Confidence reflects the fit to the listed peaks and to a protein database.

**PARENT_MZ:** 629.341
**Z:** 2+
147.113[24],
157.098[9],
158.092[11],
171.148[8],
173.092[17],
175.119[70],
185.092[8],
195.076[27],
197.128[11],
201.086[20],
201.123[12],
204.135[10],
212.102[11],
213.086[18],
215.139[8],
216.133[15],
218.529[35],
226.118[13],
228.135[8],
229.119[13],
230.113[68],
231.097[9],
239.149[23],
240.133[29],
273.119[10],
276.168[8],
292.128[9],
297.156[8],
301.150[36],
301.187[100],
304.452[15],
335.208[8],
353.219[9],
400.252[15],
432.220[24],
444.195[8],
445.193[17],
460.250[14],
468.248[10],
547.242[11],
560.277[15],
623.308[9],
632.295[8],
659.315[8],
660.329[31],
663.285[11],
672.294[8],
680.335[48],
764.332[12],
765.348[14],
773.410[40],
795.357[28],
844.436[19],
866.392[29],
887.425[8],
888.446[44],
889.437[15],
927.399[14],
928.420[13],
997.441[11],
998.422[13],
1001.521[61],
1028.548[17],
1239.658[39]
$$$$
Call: TQALTEVDVPGK (90%)
Chemical formula: C54H92N14O20
Theoretical neutral mass: 1256.6612 Da
Share of listed intensity explained: 26%
Organism: Homo sapiens
Measured neutral mass: 1256.667 Da
Fragment ions:
147.113: y1
204.135: y2
212.102: b2-H2O
213.086: b2-NH3
230.113: b2
301.150: b3
301.187: y3
400.252: y4
445.193: TEVD internal
844.436: y8
1028.548: y10

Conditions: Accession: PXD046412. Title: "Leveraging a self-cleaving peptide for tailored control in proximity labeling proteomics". Organism of origin: Homo sapiens. The sample: material: cells; extract: streptavidin pull-down of biotinylated proteins. Digestion was done with trypsin. Note that the instrument was Q Exactive HF. The peak lists were processed by MaxQuant, which moves fragments of known charge to their 1+ m/z.